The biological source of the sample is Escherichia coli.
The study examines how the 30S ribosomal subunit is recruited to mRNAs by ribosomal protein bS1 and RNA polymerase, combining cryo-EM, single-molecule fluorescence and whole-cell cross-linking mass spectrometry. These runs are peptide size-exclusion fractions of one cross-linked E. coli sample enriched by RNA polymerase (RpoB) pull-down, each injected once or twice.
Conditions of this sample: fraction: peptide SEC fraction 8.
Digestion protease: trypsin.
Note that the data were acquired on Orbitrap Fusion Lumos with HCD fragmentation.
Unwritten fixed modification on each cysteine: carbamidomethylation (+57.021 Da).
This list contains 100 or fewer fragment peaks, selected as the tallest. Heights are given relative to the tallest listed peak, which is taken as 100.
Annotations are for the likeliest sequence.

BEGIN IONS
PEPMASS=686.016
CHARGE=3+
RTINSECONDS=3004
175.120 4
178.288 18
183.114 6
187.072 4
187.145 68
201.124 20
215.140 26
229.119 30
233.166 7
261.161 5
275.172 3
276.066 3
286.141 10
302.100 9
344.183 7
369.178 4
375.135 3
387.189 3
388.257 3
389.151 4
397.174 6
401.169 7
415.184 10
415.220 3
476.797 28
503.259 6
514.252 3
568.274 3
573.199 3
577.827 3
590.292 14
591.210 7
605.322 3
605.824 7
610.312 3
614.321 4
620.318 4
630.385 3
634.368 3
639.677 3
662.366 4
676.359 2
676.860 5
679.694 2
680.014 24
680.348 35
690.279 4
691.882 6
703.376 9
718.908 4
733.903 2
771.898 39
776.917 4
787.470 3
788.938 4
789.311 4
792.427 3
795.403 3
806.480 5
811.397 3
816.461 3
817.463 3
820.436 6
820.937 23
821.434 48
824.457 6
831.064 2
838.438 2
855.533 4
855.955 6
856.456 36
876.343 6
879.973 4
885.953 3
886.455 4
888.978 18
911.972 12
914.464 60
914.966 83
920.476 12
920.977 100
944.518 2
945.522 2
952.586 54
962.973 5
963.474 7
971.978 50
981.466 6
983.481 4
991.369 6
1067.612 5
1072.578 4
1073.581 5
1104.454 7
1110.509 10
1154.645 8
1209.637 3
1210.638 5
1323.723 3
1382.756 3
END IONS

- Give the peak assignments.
  914.966: y16^2 iso1, 914.464: y16^2, 952.586: y8, 971.978: y17^2, 821.434: y14^2, 771.898: y13^2, 680.348: p-H2O^3 iso1, 229.119: b2, 476.797: y8^2, 680.014: p-H2O^3, 201.124: a2, 415.184: b4, 286.141: b3, 302.100: internal DGE, 1154.645: y10, 963.474: y17-NH3^2, 401.169: internal DGEV, 1104.454: b10, 691.882: y12^2, 397.174: b4-H2O, 1067.612: y9, 962.973: y17-H2O^2, 886.455: y15^2 iso1, 187.072: internal GE, 389.151: internal EVC, 855.533: y7, 789.311: b7, 388.257: y3, 387.189: a4, 885.953: y15^2, 514.252: b5, 577.827: y10^2, 634.368: y11^2, 276.066: internal CD, 1382.756: y12, 275.172: y2, 630.385: y5, 375.135: internal VCD

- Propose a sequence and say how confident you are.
  1) IDGEVCDLSDPPKLELQK, 99%
Probably mixed in: TIEAGM[+15.9949]ILHQQLLSGAAER, charge 3, m/z 685.36; its peaks: 175.120: y1, 215.140: b2, 344.183: b3, 415.220: b4, 503.259: y5, 590.292: y6, 703.376: y7, 816.461: y8, 944.518: y9, 1072.578: y10, 1209.637: y11